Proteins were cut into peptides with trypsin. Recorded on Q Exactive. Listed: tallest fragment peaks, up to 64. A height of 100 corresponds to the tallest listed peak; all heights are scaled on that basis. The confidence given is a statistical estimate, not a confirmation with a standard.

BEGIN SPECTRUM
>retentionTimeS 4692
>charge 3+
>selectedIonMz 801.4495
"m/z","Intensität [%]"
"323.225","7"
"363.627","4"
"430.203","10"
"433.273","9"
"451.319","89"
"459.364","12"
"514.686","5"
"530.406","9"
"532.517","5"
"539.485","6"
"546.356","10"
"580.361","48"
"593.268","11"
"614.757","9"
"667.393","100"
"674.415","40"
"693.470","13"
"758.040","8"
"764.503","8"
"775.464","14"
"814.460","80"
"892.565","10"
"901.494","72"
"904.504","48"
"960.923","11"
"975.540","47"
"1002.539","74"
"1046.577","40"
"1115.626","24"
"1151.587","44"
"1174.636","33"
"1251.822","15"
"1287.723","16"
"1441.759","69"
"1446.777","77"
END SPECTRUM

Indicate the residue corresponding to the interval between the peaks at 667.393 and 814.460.
The gap comes to 147.067. The residue that fits is phenylalanine (F), residue mass 147.068.

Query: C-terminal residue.
It is lysine (K).

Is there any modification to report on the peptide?
Yes; a TMTpro tag on the N-terminus and a TMTpro tag on K16.

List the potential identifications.
(+304.21)-QIQTEAAQLLTSFSEK(+304.21)
Match confidence: near certain, 99%
Alternative assignments: none

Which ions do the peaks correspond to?
433.273: b1, 451.319: y1, 546.356: b2, 580.361: y2, 667.393: y3, 674.415: b3, 775.464: b4, 814.460: y4, 901.494: y5, 904.504: b5, 975.540: b6, 1002.539: y6, 1046.577: b7, 1115.626: y7, 1174.636: b8, 1287.723: b9

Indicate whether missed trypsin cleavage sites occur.
Count: 0.